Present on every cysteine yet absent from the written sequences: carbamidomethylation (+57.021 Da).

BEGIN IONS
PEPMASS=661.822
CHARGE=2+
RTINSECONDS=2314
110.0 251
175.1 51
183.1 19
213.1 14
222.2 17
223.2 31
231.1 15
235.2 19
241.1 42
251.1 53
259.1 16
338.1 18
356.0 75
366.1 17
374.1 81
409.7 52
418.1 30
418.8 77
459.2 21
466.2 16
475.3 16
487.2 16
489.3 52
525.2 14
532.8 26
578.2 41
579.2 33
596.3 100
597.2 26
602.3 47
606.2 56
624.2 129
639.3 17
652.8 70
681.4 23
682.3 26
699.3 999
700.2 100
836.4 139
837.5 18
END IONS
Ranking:
1) EEDLHPLAGGER, probability 99%
PTMs: none
Chemical formula: C55H87N17O21
Matched intensity: 88%
Backbone bonds with an ion: 8 of 11
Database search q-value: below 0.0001
Neutral mass: 1321.629 Da
Order taken from the database: G9-E11
Ions assigned:
ion	m/z
y_1	175.1
y_4	418.1
y_5	489.3
y_6	602.3
y_7	699.3
y_8	836.4
y_8++	418.8
y_10++	532.8
b_2	259.1
b_3	374.1
b_4	487.2
b_5	624.2
y_7-H2O	681.4
y_7-NH3	682.3
y_8-H2O++	409.7
b_2-H2O	241.1
b_3-H2O	356.0
b_5-H2O	606.2
a_2	231.1
a_4	459.2
a_5	596.3
prec-H2O++	652.8
H immonium	110.0
y_7 isotope	700.2
y_8 isotope	837.5

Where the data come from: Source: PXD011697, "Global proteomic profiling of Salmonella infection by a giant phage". Species: Salmonella phage SPN3US. The study asks whether mass spectrometry can characterise the proteome of the giant Salmonella phage SPN3US during liquid infection of Salmonella Typhimurium. Cultures were infected with phage or mock-infected with buffer and sampled at several time points after infection. Whole-cell proteins were separated by SDS-PAGE and each lane was cut into slices for LC-MS/MS. Experimental condition: material: cells; medium: M9CA medium with glucose. The digesting enzyme was trypsin. Analysis was carried out on Orbitrap Fusion Lumos. Fragment masses are of low resolution, good to about 0.5 m/z.